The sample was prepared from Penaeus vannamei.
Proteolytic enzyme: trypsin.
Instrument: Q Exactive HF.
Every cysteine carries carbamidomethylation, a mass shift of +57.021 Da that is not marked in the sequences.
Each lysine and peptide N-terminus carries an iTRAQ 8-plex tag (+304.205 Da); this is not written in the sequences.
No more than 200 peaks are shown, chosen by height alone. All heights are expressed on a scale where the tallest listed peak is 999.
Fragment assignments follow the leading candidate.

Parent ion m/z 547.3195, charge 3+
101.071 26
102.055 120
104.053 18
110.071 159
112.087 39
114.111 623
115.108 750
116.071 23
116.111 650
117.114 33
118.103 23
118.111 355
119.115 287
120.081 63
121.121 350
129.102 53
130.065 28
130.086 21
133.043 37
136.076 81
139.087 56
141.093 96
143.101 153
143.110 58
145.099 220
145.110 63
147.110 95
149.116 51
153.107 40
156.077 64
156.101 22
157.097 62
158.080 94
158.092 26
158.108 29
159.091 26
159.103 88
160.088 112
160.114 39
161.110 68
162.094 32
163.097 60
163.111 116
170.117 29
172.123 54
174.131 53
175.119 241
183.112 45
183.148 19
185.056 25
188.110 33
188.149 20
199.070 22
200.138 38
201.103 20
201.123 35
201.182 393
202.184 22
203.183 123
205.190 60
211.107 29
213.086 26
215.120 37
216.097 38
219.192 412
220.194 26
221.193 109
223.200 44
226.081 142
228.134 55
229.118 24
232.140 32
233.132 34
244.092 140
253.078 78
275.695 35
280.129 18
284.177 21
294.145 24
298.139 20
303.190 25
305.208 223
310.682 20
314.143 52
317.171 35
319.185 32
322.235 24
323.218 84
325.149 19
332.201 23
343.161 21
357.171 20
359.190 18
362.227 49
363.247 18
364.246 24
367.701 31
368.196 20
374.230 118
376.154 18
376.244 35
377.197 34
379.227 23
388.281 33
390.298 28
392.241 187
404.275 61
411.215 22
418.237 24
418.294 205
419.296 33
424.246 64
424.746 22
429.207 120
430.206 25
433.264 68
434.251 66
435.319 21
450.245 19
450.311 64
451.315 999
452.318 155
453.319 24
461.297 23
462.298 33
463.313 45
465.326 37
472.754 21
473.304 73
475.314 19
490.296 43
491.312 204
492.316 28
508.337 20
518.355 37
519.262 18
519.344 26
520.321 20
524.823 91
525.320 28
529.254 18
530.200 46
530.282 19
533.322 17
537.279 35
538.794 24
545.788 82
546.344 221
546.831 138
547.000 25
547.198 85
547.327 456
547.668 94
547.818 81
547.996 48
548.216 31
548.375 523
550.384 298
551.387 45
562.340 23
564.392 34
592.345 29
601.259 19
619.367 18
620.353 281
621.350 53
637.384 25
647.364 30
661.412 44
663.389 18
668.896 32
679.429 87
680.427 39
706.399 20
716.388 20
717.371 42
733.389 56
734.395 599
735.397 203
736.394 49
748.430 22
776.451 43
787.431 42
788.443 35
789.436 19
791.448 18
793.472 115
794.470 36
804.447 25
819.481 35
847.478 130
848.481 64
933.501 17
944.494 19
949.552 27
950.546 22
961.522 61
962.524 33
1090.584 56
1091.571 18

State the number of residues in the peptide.
Its length is 9 residues.

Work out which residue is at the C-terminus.
Lysine, i.e. K.

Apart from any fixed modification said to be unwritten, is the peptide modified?
Modifications to report: none.

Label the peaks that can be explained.
y1 +K 451.315
y2 +V 550.384
y2 2+ 275.695
y3 +E 679.429
y4 +N 793.472
b1 +S 392.241
b2 +V 491.312
b3 +E 620.353
b4 +N 734.395
b5 +L 847.478
b6 +N 961.522
y3-H2O 661.412
y4-NH3 776.451
b2-H2O 473.304
b4-H2O 716.388
b4-NH3 717.371
b6-NH3 944.494
a1 364.246
a2 463.313
a4 706.399
a5 819.481
int(VEN-H2O) 325.149
int(VEN) 343.161
immonium E 102.055
reporter 114.111
reporter 115.108
reporter 116.111
reporter 117.114
reporter 118.103
reporter 118.111
reporter 119.115
reporter 121.121
y1 iso1 452.318
y1 iso2 453.319
b2 iso1 492.316
y2 iso1 551.387
y3 iso1 680.427
b4 iso1 735.397
b4 iso2 736.394
y4 iso1 794.470
b5 iso1 848.481
b6 iso1 962.524

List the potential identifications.
* SVENLNEVK (99%)

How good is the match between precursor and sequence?
We calculate m/z 547.3207, so the error is -2.2 ppm.